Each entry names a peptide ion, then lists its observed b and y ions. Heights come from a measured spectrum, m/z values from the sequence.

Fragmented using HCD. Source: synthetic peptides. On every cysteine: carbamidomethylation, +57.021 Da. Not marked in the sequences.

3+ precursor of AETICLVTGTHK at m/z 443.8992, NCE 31
m/z=147.113, y=52.8, ann=y1
m/z=201.087, y=35.7, ann=b2
m/z=272.148, y=5.0, ann=y5(2+)
m/z=284.172, y=21.5, ann=y2
m/z=302.135, y=5.6, ann=b3
m/z=415.219, y=9.1, ann=b4
m/z=442.241, y=27.3, ann=y4
m/z=458.239, y=29.1, ann=y8(2+)
m/z=514.781, y=7.9, ann=y9(2+)
m/z=543.289, y=100.0, ann=y5
m/z=565.305, y=7.0, ann=y10(2+)
m/z=575.249, y=5.1, ann=b5
m/z=642.357, y=49.1, ann=y6
m/z=755.441, y=24.9, ann=y7
m/z=787.402, y=8.9, ann=b7
m/z=915.472, y=49.4, ann=y8

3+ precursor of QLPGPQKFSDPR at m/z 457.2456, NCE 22
m/z=175.119, y=1.4, ann=y1
m/z=242.150, y=14.1, ann=b2
m/z=272.172, y=100.0, ann=y2
m/z=311.153, y=0.6, ann=y5(2+)
m/z=339.203, y=0.5, ann=b3
m/z=375.201, y=0.4, ann=y6(2+)
m/z=387.199, y=0.4, ann=y3
m/z=439.230, y=0.9, ann=y7(2+)
m/z=448.753, y=0.5, ann=b8(2+)
m/z=474.231, y=1.9, ann=y4
m/z=487.756, y=1.4, ann=y8(2+)
m/z=516.267, y=3.7, ann=y9(2+)
m/z=549.783, y=4.7, ann=b10(2+)
m/z=564.793, y=41.3, ann=y10(2+)
m/z=621.299, y=2.5, ann=y5
m/z=749.394, y=0.6, ann=y6

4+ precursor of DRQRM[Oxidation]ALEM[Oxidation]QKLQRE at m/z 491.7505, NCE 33
m/z=148.060, y=15.1, ann=y1
m/z=272.135, y=2.5, ann=b2
m/z=273.156, y=6.4, ann=y4(2+)
m/z=278.651, y=7.4, ann=b4(2+)
m/z=296.489, y=0.9, ann=b7(3+)
m/z=304.162, y=6.7, ann=y2
m/z=337.203, y=8.6, ann=y5(2+)
m/z=352.169, y=2.1, ann=b5(2+)
m/z=387.687, y=1.7, ann=b6(2+)
m/z=401.233, y=1.0, ann=y6(2+)
m/z=421.224, y=2.6, ann=y10(3+)
m/z=432.220, y=50.6, ann=y3
m/z=444.229, y=11.6, ann=b7(2+)
m/z=470.236, y=1.7, ann=y11(3+)
m/z=474.750, y=6.2, ann=y7(2+)
m/z=508.751, y=35.2, ann=b8(2+)
m/z=511.594, y=3.9, ann=b12(3+)
m/z=522.269, y=2.1, ann=y12(3+)
m/z=539.271, y=6.2, ann=y8(2+)
m/z=545.304, y=100.0, ann=y4
m/z=556.295, y=1.8, ann=b4
m/z=564.956, y=2.5, ann=y13(3+)
m/z=595.814, y=3.2, ann=y9(2+)
m/z=631.332, y=6.2, ann=y10(2+)
m/z=646.298, y=9.7, ann=b10(2+)
m/z=673.399, y=20.3, ann=y5
m/z=710.345, y=2.9, ann=b11(2+)
m/z=801.458, y=2.4, ann=y6

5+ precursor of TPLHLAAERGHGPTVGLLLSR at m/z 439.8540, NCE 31
m/z=175.119, y=25.0, ann=y1
m/z=188.121, y=3.8, ann=y3(2+)
m/z=199.108, y=6.8, ann=b2
m/z=244.663, y=5.2, ann=y4(2+)
m/z=262.151, y=48.9, ann=y2
m/z=312.192, y=2.9, ann=b3
m/z=375.235, y=100.0, ann=y3
m/z=395.216, y=3.2, ann=b11(3+)
m/z=414.223, y=6.9, ann=b12(3+)
m/z=446.574, y=5.1, ann=b13(3+)
m/z=449.251, y=8.3, ann=b4
m/z=480.257, y=17.0, ann=b14(3+)
m/z=488.319, y=43.8, ann=y4
m/z=495.280, y=1.1, ann=b9(2+)
m/z=497.951, y=5.3, ann=y14(3+)
m/z=513.279, y=1.7, ann=b15(3+)
m/z=532.286, y=12.0, ann=b16(3+)
m/z=545.309, y=2.2, ann=y16(3+)
m/z=562.335, y=5.5, ann=b5
m/z=575.341, y=1.3, ann=y11(2+)
m/z=592.320, y=6.5, ann=b11(2+)
m/z=601.403, y=3.1, ann=y5
m/z=620.831, y=31.5, ann=b12(2+)
m/z=658.425, y=9.4, ann=y6
m/z=669.357, y=1.6, ann=b13(2+)
m/z=704.409, y=1.7, ann=b7
m/z=719.881, y=12.1, ann=b14(2+)
m/z=769.415, y=3.8, ann=b15(2+)
m/z=797.926, y=26.3, ann=b16(2+)
m/z=854.468, y=3.0, ann=b17(2+)
m/z=1183.633, y=1.7, ann=b11

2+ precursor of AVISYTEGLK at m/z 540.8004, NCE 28
m/z=147.113, y=2.9, ann=y1
m/z=171.113, y=43.5, ann=b2
m/z=284.197, y=8.4, ann=b3
m/z=317.218, y=5.0, ann=y3
m/z=355.690, y=0.5, ann=y6(2+)
m/z=371.229, y=2.9, ann=b4
m/z=446.261, y=3.1, ann=y4
m/z=455.748, y=22.0, ann=y8(2+)
m/z=505.282, y=2.3, ann=y9(2+)
m/z=547.309, y=11.1, ann=y5
m/z=710.372, y=32.1, ann=y6
m/z=764.383, y=0.9, ann=b7
m/z=797.404, y=100.0, ann=y7
m/z=910.488, y=97.6, ann=y8
m/z=1009.556, y=1.6, ann=y9

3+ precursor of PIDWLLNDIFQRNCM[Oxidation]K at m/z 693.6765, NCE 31
m/z=147.113, y=80.9, ann=y1
m/z=211.144, y=100.0, ann=b2
m/z=294.148, y=22.1, ann=y2
m/z=326.171, y=82.7, ann=b3
m/z=512.250, y=18.3, ann=b4
m/z=625.334, y=16.4, ann=b5
m/z=671.306, y=18.4, ann=y10(2+)
m/z=727.848, y=47.0, ann=y11(2+)
m/z=784.390, y=49.1, ann=y12(2+)
m/z=852.381, y=26.9, ann=y6
m/z=877.429, y=69.4, ann=y13(2+)
m/z=934.943, y=99.9, ann=y14(2+)
m/z=967.488, y=17.2, ann=b8
m/z=991.485, y=32.5, ann=y15(2+)
m/z=999.450, y=35.6, ann=y7
m/z=1227.561, y=16.8, ann=y9
m/z=1341.604, y=35.5, ann=y10

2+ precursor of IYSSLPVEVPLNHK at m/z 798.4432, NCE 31
m/z=147.113, y=5.0, ann=y1
m/z=277.155, y=20.0, ann=b2
m/z=284.172, y=4.2, ann=y2
m/z=364.187, y=5.4, ann=b3
m/z=398.215, y=4.5, ann=y3
m/z=451.219, y=9.3, ann=b4
m/z=516.795, y=10.0, ann=y9(2+)
m/z=564.303, y=3.6, ann=b5
m/z=608.352, y=54.7, ann=y5
m/z=707.420, y=10.1, ann=y6
m/z=836.462, y=10.4, ann=y7
m/z=935.531, y=5.7, ann=y8
m/z=1032.584, y=100.0, ann=y9
m/z=1145.668, y=4.3, ann=y10
m/z=1232.700, y=1.8, ann=y11
m/z=1319.732, y=8.8, ann=y12

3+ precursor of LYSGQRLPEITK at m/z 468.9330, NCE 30
m/z=147.113, y=14.1, ann=y1
m/z=248.160, y=19.7, ann=y2
m/z=277.155, y=6.9, ann=b2
m/z=361.245, y=5.1, ann=y3
m/z=521.306, y=5.8, ann=y9(2+)
m/z=564.822, y=100.0, ann=y10(2+)
m/z=579.319, y=5.4, ann=b10(2+)
m/z=587.340, y=5.3, ann=y5
m/z=646.354, y=56.4, ann=y11(2+)
m/z=700.424, y=0.8, ann=y6
m/z=705.368, y=1.6, ann=b6
m/z=1041.605, y=0.7, ann=y9
m/z=1044.547, y=6.3, ann=b9

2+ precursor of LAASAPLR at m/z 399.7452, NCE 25
m/z=175.119, y=2.6, ann=y1
m/z=185.128, y=46.6, ann=b2
m/z=228.650, y=0.9, ann=y4(2+)
m/z=256.166, y=5.6, ann=b3
m/z=272.166, y=0.7, ann=y5(2+)
m/z=288.203, y=0.3, ann=y2
m/z=307.685, y=1.7, ann=y6(2+)
m/z=343.198, y=1.7, ann=b4
m/z=343.203, y=1.7, ann=y7(2+)
m/z=385.256, y=14.9, ann=y3
m/z=414.235, y=0.6, ann=b5
m/z=456.293, y=12.0, ann=y4
m/z=543.325, y=33.6, ann=y5
m/z=614.362, y=100.0, ann=y6
m/z=685.399, y=34.9, ann=y7

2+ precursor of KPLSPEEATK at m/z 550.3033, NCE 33
m/z=147.113, y=23.3, ann=y1
m/z=226.155, y=12.1, ann=b2
m/z=248.160, y=13.2, ann=y2
m/z=319.198, y=13.2, ann=y3
m/z=339.239, y=6.8, ann=b3
m/z=426.271, y=10.5, ann=b4
m/z=448.240, y=10.6, ann=y4
m/z=477.251, y=8.5, ann=b9(2+)
m/z=486.256, y=28.5, ann=y9(2+)
m/z=577.283, y=2.0, ann=y5
m/z=652.366, y=3.0, ann=b6
m/z=674.336, y=49.9, ann=y6
m/z=761.368, y=62.2, ann=y7
m/z=781.409, y=7.7, ann=b7
m/z=852.446, y=10.9, ann=b8
m/z=874.452, y=41.6, ann=y8
m/z=953.494, y=15.7, ann=b9
m/z=971.504, y=100.0, ann=y9

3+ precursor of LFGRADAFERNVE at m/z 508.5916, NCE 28
m/z=148.060, y=49.2, ann=y1
m/z=247.129, y=15.0, ann=y2
m/z=261.160, y=7.4, ann=b2
m/z=330.677, y=5.4, ann=b6(2+)
m/z=366.195, y=2.3, ann=b7(2+)
m/z=397.196, y=3.5, ann=y6(2+)
m/z=517.273, y=2.4, ann=y4
m/z=632.307, y=99.6, ann=y11(2+)
m/z=639.323, y=8.0, ann=b11(2+)
m/z=646.315, y=9.8, ann=y5
m/z=660.346, y=3.4, ann=b6
m/z=688.857, y=10.4, ann=b12(2+)
m/z=705.842, y=100.0, ann=y12(2+)
m/z=731.383, y=7.2, ann=b7
m/z=793.384, y=4.3, ann=y6
m/z=864.421, y=12.5, ann=y7